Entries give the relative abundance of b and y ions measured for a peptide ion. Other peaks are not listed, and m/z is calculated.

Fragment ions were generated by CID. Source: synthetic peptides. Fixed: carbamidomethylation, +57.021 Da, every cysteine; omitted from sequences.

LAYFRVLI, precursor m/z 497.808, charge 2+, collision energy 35
810.487 100 <y6>; 432.261 74 <b7++>
405.747 51 <y6++>; 863.514 42 <b7>
647.424 32 <y5>; 185.128 24 <b2>
441.266 21 <y7++>; 750.430 21 <b6>
375.719 12 <b6++>; 881.524 10 <y7>
348.192 9 <b3>; 245.186 6 <y2>
651.361 6 <b5>; 326.184 3 <b5++>
344.254 2 <y3>

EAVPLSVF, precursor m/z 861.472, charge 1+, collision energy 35
562.324 100 <y5>; 696.393 66 <b7>
597.324 12 <b6>; 661.392 10 <y6>
397.208 9 <b4>; 510.292 5 <b5>
352.187 1 <y3>

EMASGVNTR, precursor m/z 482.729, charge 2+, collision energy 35
390.210 100 <y3>; 546.299 56 <y5>
633.331 38 <y6>; 704.369 26 <y7>
352.688 22 <y7++>; 276.167 14 <y2>
476.181 14 <b5>; 489.278 13 <y4>
261.090 8 <b2>; 317.169 6 <y6++>
418.208 6 <y8++>; 175.119 5 <y1>
332.127 5 <b3>; 419.159 5 <b4>
575.249 5 <b6>; 790.340 3 <b8>
245.143 2 <y4++>; 689.292 1 <b7>

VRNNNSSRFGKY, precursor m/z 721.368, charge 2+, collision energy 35
630.831 100 <b11++>; 464.739 5 <b8++>
1186.560 4 <y10>; 566.784 3 <b10++>
844.431 2 <y7>; 1072.517 2 <y9>
514.266 1 <y4>; 598.306 1 <b5>
685.338 1 <b6>; 757.399 1 <y6>
772.370 1 <b7>; 958.474 1 <y8>

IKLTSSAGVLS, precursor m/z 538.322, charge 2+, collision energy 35
857.509 100 <b9>; 485.800 85 <b10++>
219.134 30 <y2>; 429.258 22 <b9++>
834.457 17 <y9>; 620.325 15 <y7>
701.419 15 <b7>; 456.318 14 <b4>
970.593 14 <b10>; 242.186 13 <b2>
355.270 11 <b3>; 481.779 10 <y10++>
721.373 6 <y8>; 630.382 5 <b6>
758.441 5 <b8>; 375.224 4 <y4>
315.695 3 <b6++>; 446.261 3 <y5>
543.350 2 <b5>; 962.552 2 <y10>
379.724 1 <b8++>

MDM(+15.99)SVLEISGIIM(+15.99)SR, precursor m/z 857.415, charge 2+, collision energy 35
734.381 100 <y13++>; 779.408 83 <y7>
692.376 67 <y6>; 660.863 47 <y12++>
1134.619 43 <y10>; 1021.535 37 <y9>
522.270 33 <y4>; 1022.453 33 <b9>
693.295 30 <b6>; 892.492 30 <y8>
935.421 23 <b8>; 1079.475 23 <b10>
822.337 20 <b7>; 1192.559 20 <b11>
1320.719 20 <y12>; 791.894 17 <y14++>
1233.687 17 <y11>; 394.110 13 <b3>
409.186 13 <y3>; 635.354 13 <y5>
580.211 10 <b5>; 617.347 10 <y11++>
1305.643 10 <b12>; 390.208 7 <y7++>
446.750 7 <y8++>; 481.142 7 <b4>
1452.678 7 <b13>; 1539.710 7 <b14>
567.813 3 <y10++>; 1467.755 3 <y13>

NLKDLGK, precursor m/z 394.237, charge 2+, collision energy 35
317.218 100 <y3>; 471.256 74 <b4>
560.340 27 <y5>; 432.245 19 <y4>
337.216 15 <y6++>; 673.424 9 <y6>
356.229 8 <b3>; 204.134 7 <y2>
641.362 7 <b6>; 228.134 6 <b2>
147.113 5 <y1>; 584.340 5 <b5>
280.674 4 <y5++>; 321.184 2 <b6++>

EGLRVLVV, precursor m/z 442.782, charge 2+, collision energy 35
384.242 100 <b7++>; 767.477 63 <b7>
217.155 51 <y2>; 668.409 38 <b6>
330.239 27 <y3>; 334.708 7 <b6++>
429.307 4 <y4>; 555.325 4 <b5>
456.257 3 <b4>; 585.408 3 <y5>
378.261 1 <y7++>; 698.492 1 <y6>

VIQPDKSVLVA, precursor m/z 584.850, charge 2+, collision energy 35
540.327 100 <b10++>; 828.483 34 <y8>
980.578 34 <b9>; 341.218 22 <b3>
490.792 18 <b9++>; 478.774 17 <y9++>
867.493 9 <b8>; 213.160 5 <b2>
189.123 4 <y2>; 434.250 4 <b8++>
956.541 4 <y9>; 553.298 3 <b5>
302.207 2 <y3>; 681.393 2 <b6>
768.425 2 <b7>; 401.276 1 <y4>

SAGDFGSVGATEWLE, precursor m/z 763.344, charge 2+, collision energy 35
721.315 100 <b8>; 805.373 99 <y7>
1265.543 75 <b13>; 677.314 71 <y5>
1079.464 67 <b12>; 849.374 62 <b10>
950.421 36 <b11>; 1378.627 36 <b14>
447.224 32 <y3>; 904.441 32 <y8>
576.266 30 <y4>; 1048.495 25 <y10>
622.247 22 <b7>; 748.351 22 <y6>
1195.563 20 <y11>; 261.145 18 <y2>
991.473 14 <y9>; 535.215 13 <b6>
478.193 12 <b5>; 331.125 11 <b4>
778.337 11 <b9>

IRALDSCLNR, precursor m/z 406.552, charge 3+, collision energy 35
289.162 100 <y2>; 402.246 77 <y3>
328.690 53 <b6++>; 325.158 52 <y5++>
569.341 40 <b5>; 465.247 32 <b8++>
281.642 30 <y4++>; 175.119 27 <y1>
562.277 27 <y4>; 285.174 18 <b5++>
201.627 16 <y3++>; 656.373 16 <b6>
454.314 14 <b4>; 816.403 12 <b7>
382.671 10 <y6++>; 649.309 8 <y5>
522.269 6 <b9++>; 270.192 4 <b2>
474.732 4 <y8++>; 552.783 4 <y9++>
341.230 3 <b3>; 764.336 3 <y6>
227.660 1 <b4++>